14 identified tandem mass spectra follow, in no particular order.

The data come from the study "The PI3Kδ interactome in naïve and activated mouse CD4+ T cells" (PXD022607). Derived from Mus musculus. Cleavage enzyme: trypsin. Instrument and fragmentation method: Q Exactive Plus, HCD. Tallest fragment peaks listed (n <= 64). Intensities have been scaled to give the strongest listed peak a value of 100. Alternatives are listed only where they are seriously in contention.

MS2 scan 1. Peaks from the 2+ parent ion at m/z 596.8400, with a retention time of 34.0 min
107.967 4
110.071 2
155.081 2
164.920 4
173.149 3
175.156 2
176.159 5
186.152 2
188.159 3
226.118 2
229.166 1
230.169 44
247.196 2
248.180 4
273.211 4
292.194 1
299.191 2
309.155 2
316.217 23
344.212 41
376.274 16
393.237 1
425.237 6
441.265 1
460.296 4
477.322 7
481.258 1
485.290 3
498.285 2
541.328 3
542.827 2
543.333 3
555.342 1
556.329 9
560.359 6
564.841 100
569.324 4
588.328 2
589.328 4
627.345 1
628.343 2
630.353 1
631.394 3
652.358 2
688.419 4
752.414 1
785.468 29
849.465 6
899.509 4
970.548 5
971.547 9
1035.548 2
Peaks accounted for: internal PGA = 226.118; intact tag = 230.169; a1 = 316.217; b1 = 344.212; y1 = 376.274; y6-CH4SO++ = 393.237; y6++ = 425.237; b2 = 441.265; y2-NH3 = 460.296; y2 = 477.322; b3-NH3 = 481.258; b3 = 498.285; a4 = 541.328; y3-CH4SO = 560.359; p-CH4SO++ = 564.841; b4 = 569.324; p-NH3++ = 588.328; y4-CH4SO = 631.394; b5-CH4SO = 652.358; y5-CH4SO = 688.419; y5 = 752.414; y6-CH4SO = 785.468; y6 = 849.465
First choice: [+229.1629]-NPGAM[+15.9949]TK[+229.1629] - 0.99

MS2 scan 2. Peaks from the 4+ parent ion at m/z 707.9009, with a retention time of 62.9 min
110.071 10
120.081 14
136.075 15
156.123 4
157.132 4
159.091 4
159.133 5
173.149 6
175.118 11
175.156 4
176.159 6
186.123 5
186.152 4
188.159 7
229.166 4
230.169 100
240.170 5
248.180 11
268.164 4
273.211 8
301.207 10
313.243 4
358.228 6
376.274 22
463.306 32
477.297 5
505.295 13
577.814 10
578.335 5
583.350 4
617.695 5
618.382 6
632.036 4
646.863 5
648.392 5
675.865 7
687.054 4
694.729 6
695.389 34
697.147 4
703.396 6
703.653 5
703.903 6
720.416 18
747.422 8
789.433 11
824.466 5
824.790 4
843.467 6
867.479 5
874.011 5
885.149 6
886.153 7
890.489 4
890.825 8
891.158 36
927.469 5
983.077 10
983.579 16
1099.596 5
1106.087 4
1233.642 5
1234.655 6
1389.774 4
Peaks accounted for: imm. F = 120.081; intact tag = 230.169; a1 = 273.211; b1 = 301.207; b2 = 358.228; y1 = 376.274; y2 = 463.306; a3 = 477.297; b3 = 505.295; y3 = 578.335; b4 = 618.382; y11+++ = 632.036; y8++ = 646.863; y13+++ = 694.729; y9++ = 695.389; p-H2O++++ = 703.396; p-H2O++++ iso1 = 703.653; p-H2O++++ iso2 = 703.903; b9++ = 720.416; b5 = 747.422; b16+++ = 789.433; y16+++ = 824.466; y17+++ = 843.467; y10++ = 874.011; y9 = 1389.774
First choice: [+229.1629]-AGFIESTFK[+229.1629]PGGNK[+229.1629]EDSK[+229.1629] - 0.99

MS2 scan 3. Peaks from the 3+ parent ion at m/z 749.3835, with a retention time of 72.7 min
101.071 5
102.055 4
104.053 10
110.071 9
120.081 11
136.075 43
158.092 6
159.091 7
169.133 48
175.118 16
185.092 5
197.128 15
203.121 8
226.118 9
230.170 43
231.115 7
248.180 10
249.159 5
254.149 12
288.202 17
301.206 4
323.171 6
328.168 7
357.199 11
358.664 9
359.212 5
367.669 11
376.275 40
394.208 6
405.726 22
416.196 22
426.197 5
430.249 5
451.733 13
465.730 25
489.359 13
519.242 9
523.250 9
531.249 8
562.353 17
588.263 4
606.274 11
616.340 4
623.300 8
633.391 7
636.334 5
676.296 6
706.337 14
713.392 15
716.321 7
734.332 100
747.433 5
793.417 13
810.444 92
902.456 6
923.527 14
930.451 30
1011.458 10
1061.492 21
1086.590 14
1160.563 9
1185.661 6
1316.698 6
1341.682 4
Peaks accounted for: imm. Q = 101.071; imm. E = 102.055; imm. M = 104.053; imm. Y = 136.075; y1-NH3 = 158.092; internal PV-CO = 169.133; y1 = 175.118; internal PV = 197.128; internal VM-CO = 203.121; internal QP = 226.118; intact tag = 230.170; internal VM = 231.115; y2 = 288.202; internal PPQ = 323.171; internal PVM = 328.168; y6++ = 357.199; b1 = 359.212; internal PPQA = 394.208; y7++ = 405.726; internal PQAE = 426.197; b2 = 519.242; internal PPQAE = 523.250; b3-H2O = 588.263; b3 = 606.274; y5 = 616.340; internal PPQAEL = 636.334; a4 = 706.337; y6 = 713.392; b4-H2O = 716.321; b4 = 734.332; y7-NH3 = 793.417; y7 = 810.444; a6 = 902.456; y8 = 923.527; b6 = 930.451; b7 = 1061.492; y9 = 1086.590; b8 = 1160.563; y10 = 1185.661; y11 = 1316.698
First choice: [+229.1629]-EC[+57.0215]SQPVMVYIPPQAELR - 0.99

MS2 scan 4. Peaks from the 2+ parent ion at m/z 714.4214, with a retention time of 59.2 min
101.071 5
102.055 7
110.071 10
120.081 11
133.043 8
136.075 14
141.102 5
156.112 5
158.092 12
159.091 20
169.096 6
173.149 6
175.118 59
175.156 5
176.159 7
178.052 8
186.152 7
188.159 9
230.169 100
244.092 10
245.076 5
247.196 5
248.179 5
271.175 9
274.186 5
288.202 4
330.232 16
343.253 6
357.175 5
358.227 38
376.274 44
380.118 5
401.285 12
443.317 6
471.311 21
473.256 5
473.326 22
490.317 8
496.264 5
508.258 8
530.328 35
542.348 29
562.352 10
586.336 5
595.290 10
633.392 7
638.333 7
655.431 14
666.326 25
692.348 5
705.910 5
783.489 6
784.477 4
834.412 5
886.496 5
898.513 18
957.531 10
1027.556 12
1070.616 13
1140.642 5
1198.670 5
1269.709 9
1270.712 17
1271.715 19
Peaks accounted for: imm. Q = 101.071; imm. E = 102.055; y1-NH3 = 158.092; y1 = 175.118; intact tag = 230.169; y2-NH3 = 271.175; y2 = 288.202; a1 = 330.232; internal LQD = 357.175; b1 = 358.227; y3 = 401.285; a2 = 443.317; b2 = 471.311; y4 = 530.328; b3 = 542.348; b4 = 655.431; p-NH3++ = 705.910; b5 = 783.489; y7 = 886.496; b6 = 898.513; y8 = 957.531; b7 = 1027.556; y9 = 1070.616; b8 = 1140.642
First choice: [+229.1629]-QLALQDELLR - 0.99

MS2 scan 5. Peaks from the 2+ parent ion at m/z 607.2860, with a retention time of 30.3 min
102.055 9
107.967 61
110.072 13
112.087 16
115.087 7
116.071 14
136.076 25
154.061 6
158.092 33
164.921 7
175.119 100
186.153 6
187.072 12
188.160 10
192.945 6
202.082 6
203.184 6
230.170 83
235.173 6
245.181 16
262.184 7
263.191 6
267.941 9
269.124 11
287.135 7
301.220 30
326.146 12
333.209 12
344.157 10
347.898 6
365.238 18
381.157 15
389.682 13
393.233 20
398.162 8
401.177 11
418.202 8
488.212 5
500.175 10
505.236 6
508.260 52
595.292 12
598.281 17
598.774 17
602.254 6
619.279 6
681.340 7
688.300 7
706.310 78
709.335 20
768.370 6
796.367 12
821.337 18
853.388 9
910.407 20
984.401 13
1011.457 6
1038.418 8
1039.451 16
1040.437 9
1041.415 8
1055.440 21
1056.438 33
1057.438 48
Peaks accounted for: imm. E = 102.055; imm. R-NH3 = 112.087; imm. Y = 136.076; y1-NH3 = 158.092; y1 = 175.119; internal GE = 187.072; internal SN = 202.082; intact tag = 230.170; y2-NH3 = 287.135; y3-NH3 = 344.157; a1 = 365.238; b1 = 393.233; y4-NH3 = 401.177; y4 = 418.202; y5-NH3 = 488.212; y5 = 505.236; b2 = 508.260; b3 = 595.292; p-H2O++ = 598.281; p-NH3++ = 598.774; y6-NH3 = 602.254; y6 = 619.279; a4 = 681.340; y7-H2O = 688.300; y7 = 706.310; b4 = 709.335; a5 = 768.370; b5 = 796.367; y8 = 821.337; b6 = 853.388; b7 = 910.407; a8 = 1011.457; b8 = 1039.451
First choice: [+229.1629]-YDSNSGGER - 0.99

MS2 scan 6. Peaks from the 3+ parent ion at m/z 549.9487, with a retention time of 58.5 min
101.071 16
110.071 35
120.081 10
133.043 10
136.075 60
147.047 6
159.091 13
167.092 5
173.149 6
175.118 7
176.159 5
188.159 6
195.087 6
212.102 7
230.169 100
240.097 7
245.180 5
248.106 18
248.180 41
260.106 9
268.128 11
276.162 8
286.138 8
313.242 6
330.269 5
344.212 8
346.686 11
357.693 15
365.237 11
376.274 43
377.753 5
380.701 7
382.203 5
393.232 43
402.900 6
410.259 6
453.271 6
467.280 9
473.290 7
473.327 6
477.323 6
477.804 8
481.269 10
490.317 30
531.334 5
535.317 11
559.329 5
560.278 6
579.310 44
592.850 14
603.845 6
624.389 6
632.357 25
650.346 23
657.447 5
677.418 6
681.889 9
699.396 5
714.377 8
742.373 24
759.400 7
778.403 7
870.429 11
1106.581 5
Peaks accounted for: imm. Q = 101.071; imm. C(cam) = 133.043; imm. Y = 136.075; imm. W = 159.091; intact tag = 230.169; a1 = 365.237; y1 = 376.274; b1 = 393.232; y2-NH3 = 473.290; y2 = 490.317; b2 = 579.310; y3 = 650.346; a3 = 714.377; b3 = 742.373; y4 = 778.403; b4 = 870.429
First choice: [+229.1629]-YWYQQC[+57.0215]NK[+229.1629] - 0.99

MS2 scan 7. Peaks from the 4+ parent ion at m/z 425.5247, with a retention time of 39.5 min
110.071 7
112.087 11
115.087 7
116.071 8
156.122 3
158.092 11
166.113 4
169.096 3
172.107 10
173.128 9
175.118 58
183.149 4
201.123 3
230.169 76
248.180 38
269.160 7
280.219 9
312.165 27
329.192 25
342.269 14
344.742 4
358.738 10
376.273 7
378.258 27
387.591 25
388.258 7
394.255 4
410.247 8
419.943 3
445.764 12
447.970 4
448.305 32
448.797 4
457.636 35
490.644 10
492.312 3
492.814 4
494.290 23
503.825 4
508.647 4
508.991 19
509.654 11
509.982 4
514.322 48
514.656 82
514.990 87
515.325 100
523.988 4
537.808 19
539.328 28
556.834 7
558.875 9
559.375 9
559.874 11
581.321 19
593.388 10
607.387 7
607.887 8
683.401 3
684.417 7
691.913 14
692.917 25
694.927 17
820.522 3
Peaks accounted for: imm. R-NH3 = 112.087; y1-NH3 = 158.092; y1 = 175.118; intact tag = 230.169; y3-NH3 = 312.165; y3 = 329.192; b2++ = 358.738; b4+++ = 387.591; b5+++ = 419.943; y6++ = 448.797; b6+++ = 457.636; y7++ = 492.312; y7++ iso1 = 492.814; b8+++ = 508.991; y5 = 539.328; y8++ = 556.834
First choice: [+229.1629]-K[+229.1629]ESK[+229.1629]PLPGR - 0.99

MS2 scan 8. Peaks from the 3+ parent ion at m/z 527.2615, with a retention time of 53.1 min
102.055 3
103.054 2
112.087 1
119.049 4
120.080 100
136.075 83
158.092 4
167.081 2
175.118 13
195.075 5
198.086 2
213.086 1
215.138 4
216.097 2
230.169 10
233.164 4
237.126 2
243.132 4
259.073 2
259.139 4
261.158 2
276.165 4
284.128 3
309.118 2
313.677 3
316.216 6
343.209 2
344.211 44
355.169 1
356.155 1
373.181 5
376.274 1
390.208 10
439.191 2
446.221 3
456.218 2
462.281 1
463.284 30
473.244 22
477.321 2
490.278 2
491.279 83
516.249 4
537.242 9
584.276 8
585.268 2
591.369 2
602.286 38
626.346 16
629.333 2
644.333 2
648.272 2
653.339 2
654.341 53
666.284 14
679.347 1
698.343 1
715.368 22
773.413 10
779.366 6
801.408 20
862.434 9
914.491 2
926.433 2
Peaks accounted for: imm. E = 102.055; imm. R-NH3 = 112.087; imm. F = 120.080; imm. Y = 136.075; y1-NH3 = 158.092; y1 = 175.118; internal NT-H2O = 198.086; internal LE-CO = 215.138; internal NT = 216.097; intact tag = 230.169; internal FL-CO = 233.164; internal LE = 243.132; y2-NH3 = 259.139; internal FL = 261.158; y2 = 276.165; a1 = 316.216; b1 = 344.211; y3-NH3 = 373.181; y3 = 390.208; a2 = 463.284; y4-CH4SO = 473.244; b2 = 491.279; y4 = 537.242; y5-CH4SO = 602.286; a3 = 626.346; y5-H2O = 648.272; b3 = 654.341; y5 = 666.284; y6-CH4SO = 715.368; a4 = 773.413; y6 = 779.366; b4 = 801.408; y7-CH4SO = 862.434; b5 = 914.491; y7 = 926.433
First choice: [+229.1629]-NFYFLEM[+15.9949]NTR - 0.99

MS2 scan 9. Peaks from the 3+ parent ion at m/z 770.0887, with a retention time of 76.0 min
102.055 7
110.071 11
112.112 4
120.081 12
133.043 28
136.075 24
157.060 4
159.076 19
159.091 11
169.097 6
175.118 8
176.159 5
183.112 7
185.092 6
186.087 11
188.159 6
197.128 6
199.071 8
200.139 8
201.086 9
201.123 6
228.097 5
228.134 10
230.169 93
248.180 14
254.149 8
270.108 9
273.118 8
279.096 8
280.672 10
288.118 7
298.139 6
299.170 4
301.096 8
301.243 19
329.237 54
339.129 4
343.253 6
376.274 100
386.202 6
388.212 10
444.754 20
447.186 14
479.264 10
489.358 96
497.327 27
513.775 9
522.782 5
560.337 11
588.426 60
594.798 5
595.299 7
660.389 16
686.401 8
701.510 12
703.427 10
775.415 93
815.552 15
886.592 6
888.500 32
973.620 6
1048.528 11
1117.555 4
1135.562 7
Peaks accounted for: imm. E = 102.055; imm. C(cam) = 133.043; imm. Y = 136.075; internal SA = 159.076; internal PA = 169.097; internal AN = 186.087; internal NL-CO = 200.139; internal AE = 201.086; internal NL = 228.134; intact tag = 230.169; internal SAE-H2O = 270.108; internal SAN = 273.118; internal YD = 279.096; internal SAE = 288.118; internal ANL = 299.170; a1 = 301.243; b1 = 329.237; y1 = 376.274; internal SANL = 386.202; internal PAYD = 447.186; y2 = 489.358; b3 = 497.327; y3 = 588.426; b4 = 660.389; y4 = 701.510; b5 = 775.415; y5 = 815.552; y6 = 886.592; b6 = 888.500; y7 = 973.620; b7 = 1048.528; b8-H2O = 1117.555; b8 = 1135.562
First choice: [+229.1629]-VPAYDLC[+57.0215]SAESANLVLK[+229.1629] - 0.99

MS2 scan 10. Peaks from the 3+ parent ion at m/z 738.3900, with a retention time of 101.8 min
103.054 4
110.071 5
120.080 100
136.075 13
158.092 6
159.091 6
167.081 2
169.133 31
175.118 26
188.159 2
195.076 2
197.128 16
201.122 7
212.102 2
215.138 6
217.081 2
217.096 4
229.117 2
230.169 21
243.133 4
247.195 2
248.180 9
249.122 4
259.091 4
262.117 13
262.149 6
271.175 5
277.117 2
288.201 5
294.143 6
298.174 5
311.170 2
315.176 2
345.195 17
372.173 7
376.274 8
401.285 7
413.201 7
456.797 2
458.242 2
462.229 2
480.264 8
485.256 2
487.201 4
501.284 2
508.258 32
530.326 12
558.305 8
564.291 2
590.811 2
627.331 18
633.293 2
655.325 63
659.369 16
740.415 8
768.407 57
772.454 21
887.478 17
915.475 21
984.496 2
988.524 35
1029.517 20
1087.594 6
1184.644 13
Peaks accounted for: imm. F = 120.080; imm. Y = 136.075; y1-NH3 = 158.092; internal PV-CO = 169.133; y1 = 175.118; internal PV = 197.128; internal VT = 201.122; internal NP = 212.102; internal IE-CO = 215.138; internal TD = 217.081; internal DI = 229.117; intact tag = 230.169; internal IE = 243.133; internal EE = 259.091; internal FN = 262.117; y2-NH3 = 271.175; y2 = 288.201; internal PVT = 298.174; internal NPV = 311.170; b1 = 345.195; internal IEE = 372.173; y3 = 401.285; internal PVTD = 413.201; a2 = 480.264; internal IEEI = 485.256; internal DIEE = 487.201; b2 = 508.258; y4 = 530.326; a3 = 627.331; b3 = 655.325; y5 = 659.369; a4 = 740.415; b4 = 768.407; y6 = 772.454; y7 = 887.478; b5 = 915.475; y8 = 988.524; b6 = 1029.517; y9 = 1087.594; y10 = 1184.644
First choice: [+229.1629]-DYFLFNPVTDIEEIIR - 0.99

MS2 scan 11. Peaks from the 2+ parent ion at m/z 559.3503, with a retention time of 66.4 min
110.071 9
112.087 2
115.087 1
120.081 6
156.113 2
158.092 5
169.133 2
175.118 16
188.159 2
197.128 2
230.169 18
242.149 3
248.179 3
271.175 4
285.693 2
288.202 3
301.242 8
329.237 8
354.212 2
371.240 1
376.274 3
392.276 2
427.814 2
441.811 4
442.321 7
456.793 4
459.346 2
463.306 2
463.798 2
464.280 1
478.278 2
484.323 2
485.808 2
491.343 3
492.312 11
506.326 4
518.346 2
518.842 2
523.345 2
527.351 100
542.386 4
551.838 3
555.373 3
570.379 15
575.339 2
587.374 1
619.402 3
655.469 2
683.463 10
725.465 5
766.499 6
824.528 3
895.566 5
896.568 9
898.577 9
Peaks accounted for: imm. R-NH3 = 112.087; y1-NH3 = 158.092; y1 = 175.118; intact tag = 230.169; y2-NH3 = 271.175; y2 = 288.202; a1 = 301.242; b1 = 329.237; y3-CH4SO = 371.240; b2 = 442.321; y4-CH4SO = 484.323; p-CH4SO++ = 527.351; a3 = 542.386; b3 = 570.379; a4 = 655.469; b4 = 683.463; y6-CH4SO = 725.465; b5-CH4SO = 766.499
First choice: [+229.1629]-VLQLM[+15.9949]LR - 0.99

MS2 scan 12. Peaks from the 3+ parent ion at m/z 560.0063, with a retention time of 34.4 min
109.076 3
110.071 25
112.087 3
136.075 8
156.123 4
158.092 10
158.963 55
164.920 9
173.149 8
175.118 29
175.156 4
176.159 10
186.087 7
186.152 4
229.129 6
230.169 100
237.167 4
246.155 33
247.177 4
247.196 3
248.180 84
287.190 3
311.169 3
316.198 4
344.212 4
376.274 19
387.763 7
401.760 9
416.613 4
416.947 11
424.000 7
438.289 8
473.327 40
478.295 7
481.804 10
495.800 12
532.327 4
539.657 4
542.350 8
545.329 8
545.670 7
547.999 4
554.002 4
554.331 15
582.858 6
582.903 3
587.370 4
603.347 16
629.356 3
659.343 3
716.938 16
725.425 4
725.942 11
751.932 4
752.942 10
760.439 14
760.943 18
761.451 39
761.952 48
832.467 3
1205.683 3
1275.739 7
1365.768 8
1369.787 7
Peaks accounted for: intact tag = 230.169; y2++ = 237.167; y1 = 376.274; b3++ = 401.760; y2 = 473.327; b5++ = 495.800; p-H2O+++ = 554.002; p-NH3+++ = 554.331; y3 = 587.370; b7++ = 603.347; b7 = 1205.683
First choice: [+229.1629]-K[+229.1629]SQTSTNPK[+229.1629] - 0.95

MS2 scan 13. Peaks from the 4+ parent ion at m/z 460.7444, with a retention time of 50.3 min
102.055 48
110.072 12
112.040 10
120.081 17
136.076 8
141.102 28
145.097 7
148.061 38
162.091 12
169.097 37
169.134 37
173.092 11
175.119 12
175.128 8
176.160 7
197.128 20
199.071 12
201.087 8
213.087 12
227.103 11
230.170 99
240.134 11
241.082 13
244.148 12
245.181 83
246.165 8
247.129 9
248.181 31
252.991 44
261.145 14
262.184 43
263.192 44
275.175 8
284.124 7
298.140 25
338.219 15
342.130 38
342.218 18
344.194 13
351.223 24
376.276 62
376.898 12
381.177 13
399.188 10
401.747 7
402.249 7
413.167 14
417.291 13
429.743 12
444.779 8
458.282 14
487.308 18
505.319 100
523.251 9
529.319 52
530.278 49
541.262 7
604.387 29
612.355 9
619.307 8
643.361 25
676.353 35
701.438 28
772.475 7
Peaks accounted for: a1 = 102.055; intact tag = 230.170; internal APA = 240.134; b2-H2O = 241.082; internal PAE = 298.140; b3-H2O = 342.130; y4-H2O++ = 342.218; y4++ = 351.223; y1 = 376.276; internal ETAP = 399.188; b4-H2O = 413.167; y2-H2O = 487.308; y2 = 505.319; internal PAETAA = 541.262; y3 = 604.387; y4 = 701.438; y5 = 772.475
First choice: [+42.0106]-SETAPAETAAPAPVEK[+229.1629] - 0.90

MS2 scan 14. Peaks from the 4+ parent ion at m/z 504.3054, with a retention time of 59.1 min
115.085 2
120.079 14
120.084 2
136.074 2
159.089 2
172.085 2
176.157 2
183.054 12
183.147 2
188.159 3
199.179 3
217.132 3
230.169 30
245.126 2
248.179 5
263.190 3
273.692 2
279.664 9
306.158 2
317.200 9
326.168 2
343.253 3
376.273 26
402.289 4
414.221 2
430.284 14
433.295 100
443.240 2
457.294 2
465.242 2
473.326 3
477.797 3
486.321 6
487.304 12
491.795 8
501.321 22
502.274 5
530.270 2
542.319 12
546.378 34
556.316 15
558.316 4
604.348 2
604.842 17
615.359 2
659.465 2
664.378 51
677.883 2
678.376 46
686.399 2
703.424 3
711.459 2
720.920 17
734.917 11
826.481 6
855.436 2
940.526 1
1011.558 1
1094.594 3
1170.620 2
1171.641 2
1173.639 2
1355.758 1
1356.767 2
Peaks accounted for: imm. F = 120.079; internal PF-CO = 217.132; intact tag = 230.169; internal PF = 245.126; y3++ = 273.692; b1 = 317.200; internal PLD = 326.168; y1 = 376.273; a2 = 402.289; b2 = 430.284; y2 = 433.295; a3 = 473.326; b7++ = 491.795; b3 = 501.321; internal REPF = 530.270; y3 = 546.378; b8++ = 556.316; b9++ = 604.842; y4 = 659.465; b10++ = 678.376; b5 = 711.459; b11++ = 734.917; b6 = 826.481; b8-NH3 = 1094.594
First choice: [+229.1629]-SLAPLDREPFILGK[+229.1629] - 0.99